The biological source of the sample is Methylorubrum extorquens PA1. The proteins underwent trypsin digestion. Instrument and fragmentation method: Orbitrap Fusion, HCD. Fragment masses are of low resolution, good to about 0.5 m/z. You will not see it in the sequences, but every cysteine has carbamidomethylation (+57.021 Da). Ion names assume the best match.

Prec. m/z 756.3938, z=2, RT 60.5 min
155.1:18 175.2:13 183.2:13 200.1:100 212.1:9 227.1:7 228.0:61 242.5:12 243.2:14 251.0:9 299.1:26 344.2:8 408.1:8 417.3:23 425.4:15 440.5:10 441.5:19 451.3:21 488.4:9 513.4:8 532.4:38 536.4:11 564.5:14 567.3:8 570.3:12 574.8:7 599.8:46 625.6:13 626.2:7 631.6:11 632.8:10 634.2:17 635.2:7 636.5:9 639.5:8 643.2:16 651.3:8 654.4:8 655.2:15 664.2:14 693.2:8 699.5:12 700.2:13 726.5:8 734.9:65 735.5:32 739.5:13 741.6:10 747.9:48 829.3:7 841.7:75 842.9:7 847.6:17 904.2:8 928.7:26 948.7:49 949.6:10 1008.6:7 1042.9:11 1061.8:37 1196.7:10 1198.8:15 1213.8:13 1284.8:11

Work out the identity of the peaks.
175.2 [y(1)]; 200.1 [a(2)]; 228.0 [b(2)]; 299.1 [b(3)]; 417.3 [y(3)]; 532.4 [y(4)]; 567.3 [b(6)-NH3]; 631.6 [y(5)]; 643.2 [y(12) 2+]; 654.4 [b(7)-NH3]; 699.5 [y(13) 2+]; 726.5 [y(6)-H2O]; 841.7 [y(7)]; 928.7 [y(8)]; 1196.7 [y(11)-NH3]; 1213.8 [y(11)]; 1284.8 [y(12)]

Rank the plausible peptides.
NIAGNNSPLVDLER, 99%

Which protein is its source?
5-aminolevulinate synthase (hemA, A0A1P8QV92), residues 136 to 149; it is shared, with other genes numbering 1.

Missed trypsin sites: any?
No missed sites.

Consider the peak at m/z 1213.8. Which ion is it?
That's y(11) at m/z 1213.8, in other words the last 11 residues (GNNSPLVDLER), charge 1+.

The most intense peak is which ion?
That peak, m/z 200.1, is a(2): the first 2 residues (NI), charge 1+, minus CO.